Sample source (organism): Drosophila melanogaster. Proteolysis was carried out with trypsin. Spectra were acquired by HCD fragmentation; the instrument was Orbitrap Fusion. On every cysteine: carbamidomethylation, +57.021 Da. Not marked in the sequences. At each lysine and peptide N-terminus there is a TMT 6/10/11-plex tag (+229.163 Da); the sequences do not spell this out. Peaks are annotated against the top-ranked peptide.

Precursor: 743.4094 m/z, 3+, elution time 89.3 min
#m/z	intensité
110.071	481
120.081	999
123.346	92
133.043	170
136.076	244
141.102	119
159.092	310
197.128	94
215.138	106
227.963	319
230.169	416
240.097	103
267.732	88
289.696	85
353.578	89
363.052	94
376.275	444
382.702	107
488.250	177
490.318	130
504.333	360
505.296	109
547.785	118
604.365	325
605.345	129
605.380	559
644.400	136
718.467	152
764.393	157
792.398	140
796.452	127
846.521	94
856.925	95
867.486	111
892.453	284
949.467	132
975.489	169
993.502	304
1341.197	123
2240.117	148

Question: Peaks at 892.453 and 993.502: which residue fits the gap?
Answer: The two peaks differ by 101.049; this matches threonine (T), residue mass 101.048.

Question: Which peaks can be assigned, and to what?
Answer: 120.08 = imm. F, 605.38 = y4, 376.28 = y1, 230.17 = cleaved tag, 504.33 = y3, 604.37 = b3, 993.50 = b6, 892.45 = b5, 133.04 = imm. C(cam), 975.49 = b6-H2O, 764.39 = b4, 718.47 = y5, 505.30 = b2, 215.14 = IT internal, 846.52 = y6, 197.13 = IT-H2O internal

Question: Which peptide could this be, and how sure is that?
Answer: QFVCQTFLEQITGAK [0.99]